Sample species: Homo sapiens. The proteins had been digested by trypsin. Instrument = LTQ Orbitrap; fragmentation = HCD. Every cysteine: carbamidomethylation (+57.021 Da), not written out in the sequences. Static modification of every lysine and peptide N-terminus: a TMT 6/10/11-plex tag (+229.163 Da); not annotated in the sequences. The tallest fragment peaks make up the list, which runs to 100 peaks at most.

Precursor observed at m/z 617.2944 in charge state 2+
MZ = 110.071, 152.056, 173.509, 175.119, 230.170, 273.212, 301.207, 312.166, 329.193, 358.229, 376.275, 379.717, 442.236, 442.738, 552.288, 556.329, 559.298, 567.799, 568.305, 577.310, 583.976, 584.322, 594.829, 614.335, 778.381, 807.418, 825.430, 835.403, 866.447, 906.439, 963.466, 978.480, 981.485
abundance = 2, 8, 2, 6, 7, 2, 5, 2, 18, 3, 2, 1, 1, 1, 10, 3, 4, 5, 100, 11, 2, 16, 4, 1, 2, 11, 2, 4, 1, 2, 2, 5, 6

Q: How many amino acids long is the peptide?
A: Its length is 10 residues.

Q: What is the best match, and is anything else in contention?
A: AGPEPGS[Phospho]PGR
Conf.: 99%
Competing matches: n/a

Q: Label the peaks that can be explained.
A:
mz,ion
175.119,y1
230.170,intact tag
273.212,a1
301.207,b1
312.166,y3-NH3
329.193,y3
358.229,b2
552.288,y6-H3PO4
556.329,a4
568.305,p-H3PO4^2
584.322,b4
778.381,y8-H3PO4
807.418,b7-H3PO4
835.403,y9-H3PO4

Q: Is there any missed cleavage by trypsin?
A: No.

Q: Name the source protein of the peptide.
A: Vacuolar protein sorting-associated protein 37D (VPS37D, Q86XT2), residues 9 to 18.

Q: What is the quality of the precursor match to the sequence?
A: -0.9 ppm, based on a calculated m/z of 617.2950.